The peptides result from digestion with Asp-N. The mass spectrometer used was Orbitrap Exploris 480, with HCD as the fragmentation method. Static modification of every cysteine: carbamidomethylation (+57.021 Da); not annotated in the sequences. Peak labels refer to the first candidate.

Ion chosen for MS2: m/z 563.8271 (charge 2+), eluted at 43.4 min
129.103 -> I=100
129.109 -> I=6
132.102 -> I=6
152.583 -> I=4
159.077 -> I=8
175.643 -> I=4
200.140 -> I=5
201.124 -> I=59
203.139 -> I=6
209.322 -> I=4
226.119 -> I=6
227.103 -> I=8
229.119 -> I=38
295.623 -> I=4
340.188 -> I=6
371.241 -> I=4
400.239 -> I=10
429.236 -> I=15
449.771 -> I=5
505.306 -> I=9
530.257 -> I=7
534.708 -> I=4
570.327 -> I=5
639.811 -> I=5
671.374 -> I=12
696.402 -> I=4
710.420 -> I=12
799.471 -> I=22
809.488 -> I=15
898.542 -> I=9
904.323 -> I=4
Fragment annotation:
a2	201.124
y2	203.139
internal PE	227.103
b2	229.119
internal PEL	340.188
internal KNK	371.241
y7^2	400.239
y4	429.236
y8^2	449.771
b5	570.327
y6	671.374
y7	799.471
y8	898.542
ID: DLVKNKPELA - high
Modifications: none
Formula: C50H87N13O16
Precursor error: +0.2 ppm
Explained intensity: 49%
Bonds covered: 6 of 9
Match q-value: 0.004